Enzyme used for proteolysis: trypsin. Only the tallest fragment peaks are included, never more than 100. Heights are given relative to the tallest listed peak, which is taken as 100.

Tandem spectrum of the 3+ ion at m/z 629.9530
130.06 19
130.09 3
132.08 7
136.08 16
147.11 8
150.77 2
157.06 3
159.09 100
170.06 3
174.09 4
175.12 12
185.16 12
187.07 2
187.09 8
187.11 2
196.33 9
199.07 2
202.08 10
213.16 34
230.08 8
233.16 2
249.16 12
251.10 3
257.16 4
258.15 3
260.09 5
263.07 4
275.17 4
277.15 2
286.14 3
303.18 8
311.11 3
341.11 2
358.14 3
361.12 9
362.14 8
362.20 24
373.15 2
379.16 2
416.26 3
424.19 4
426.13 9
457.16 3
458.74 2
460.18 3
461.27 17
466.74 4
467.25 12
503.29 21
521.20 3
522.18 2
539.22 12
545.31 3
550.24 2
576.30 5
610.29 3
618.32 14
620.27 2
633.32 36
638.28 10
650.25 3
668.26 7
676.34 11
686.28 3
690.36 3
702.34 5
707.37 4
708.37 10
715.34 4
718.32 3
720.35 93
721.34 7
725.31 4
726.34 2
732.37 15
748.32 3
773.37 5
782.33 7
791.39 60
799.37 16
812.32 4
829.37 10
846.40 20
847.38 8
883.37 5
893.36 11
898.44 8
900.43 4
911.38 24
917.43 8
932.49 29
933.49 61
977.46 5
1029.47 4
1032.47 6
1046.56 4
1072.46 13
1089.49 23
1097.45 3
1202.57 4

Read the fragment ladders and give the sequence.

The neutral mass is 1886.837 Da for the 3+ precursor at m/z 629.9530.

Here is the y series, read from the C-terminus and starting from water plus a proton (19.018):
y1 147.11: +128.09 = K
y2 275.17: +128.06 = Q
y3 362.20: +87.03 = S
y4 461.27: +99.07 = V
y5 576.30: +115.03 = D
y6 633.32: +57.02 = G
y7 720.35: +87.03 = S
y8 791.39: +71.04 = A
y9 977.46: +186.07 = W
Last y -> MH+ (whole peptide): 910.38 = a stretch of undetermined residues

Reading the b ions from the N-terminus, with a proton (1.007) as the start:
b2 277.15: +276.14 = possibly L/I + Y (order not shown)
b3 424.19: +147.04 = M(+15.99)
b4 539.22: +115.03 = D
b5 638.28: +99.06 = V
b6 725.31: +87.03 = S
b7 782.33: +57.02 = G
b8 911.38: +129.05 = E
b9 1097.45: +186.07 = W

What the steps support is (276.14 Da)M[Oxidation]DVSGEWASGDVSQK; they leave the rest open.

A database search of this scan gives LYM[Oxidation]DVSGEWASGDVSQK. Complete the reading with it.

LY weighs 276.147, for the gap of 276.14.
The peptide's calculated mass is 1886.836 Da.

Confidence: near certain
Peaks accounted for:
ion	m/z
y_1-NH3	130.09
immonium Y	136.08
y_1	147.11
immonium W	159.09
internal GE	187.07
internal VS	187.11
a_2	249.16
y_2-H2O	257.16
y_2-NH3	258.15
internal SGD	260.09
internal M[Oxidation]D	263.07
y_2	275.17
b_2	277.15
internal YM[Oxidation]	311.11
internal M[Oxidation]DV	362.14
y_3	362.20
internal GEW	373.15
b_3	424.19
internal YM[Oxidation]D	426.13
internal SGEW	460.18
y_4	461.27
b_4-H2O	521.20
b_4	539.22
y_5	576.30
a_5	610.29
b_5-H2O	620.27
y_6	633.32
b_5	638.28
y_7-H2O	702.34
y_7	720.35
b_6	725.31
y_8-H2O	773.37
b_7	782.33
y_8	791.39
b_8-CH4SO	847.38
b_8-H2O	893.36
b_8	911.38
y_9	977.46
b_9	1097.45
Looks chimeric with: NSSSYFLGDANNDSLQR, charge 3, m/z 629.95; its peaks: y_1 175.12, b_2 202.08, y_2 303.18, y_3 416.26, y_4 503.29, y_7 846.40, y_9 1032.47, y_10 1089.49, y_11 1202.57